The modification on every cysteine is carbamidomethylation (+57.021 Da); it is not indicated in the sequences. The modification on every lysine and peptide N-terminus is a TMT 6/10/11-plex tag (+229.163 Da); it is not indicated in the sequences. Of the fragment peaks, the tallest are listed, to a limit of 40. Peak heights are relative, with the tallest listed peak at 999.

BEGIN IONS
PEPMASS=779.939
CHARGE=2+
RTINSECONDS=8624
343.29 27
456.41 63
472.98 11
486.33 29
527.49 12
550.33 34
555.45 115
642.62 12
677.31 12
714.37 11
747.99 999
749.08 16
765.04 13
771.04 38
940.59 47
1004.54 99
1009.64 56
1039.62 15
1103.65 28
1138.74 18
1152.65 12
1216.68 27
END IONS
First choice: LLVPEIDEVM(ox)R
Certainty: near certain
Modified residues: oxidation on M10 | Chemical formula: C66[13C]4H120N15[15N]O21S | Calculated monoisotopic mass: 1557.8639 Da | Explained intensity: 31% | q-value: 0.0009 | Protein: Small subunit processome component 20 homolog (UTP20, O75691) | Residues: 2236-2246 | Species: Homo sapiens
Peak identities: 343.29 b1 | 456.41 b2 | 527.49 a3 | 550.33 y4 | 555.45 b3 | 771.04 precursor-H2O^2 | 1004.54 y8 | 1009.64 b7 | 1103.65 y9 | 1138.74 b8 | 1216.68 y10

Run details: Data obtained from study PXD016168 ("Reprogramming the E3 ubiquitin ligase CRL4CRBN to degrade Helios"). This sample is of Homo sapiens origin. Conditions of this sample: run type: fraction series; strain: Jurkat; material: cells; health: T-cell acute lymphoblastic leukemia cell line; time: 4 hours; tmt channels: vehicle (DMSO) x3, ALV1 1 µM, ALV2 1 µM; fraction: 24. The protein sample was treated with trypsin for digestion. Fragmentation by CID; spectra measured on Orbitrap Fusion Lumos. Expect fragment mass errors of up to 0.5 m/z.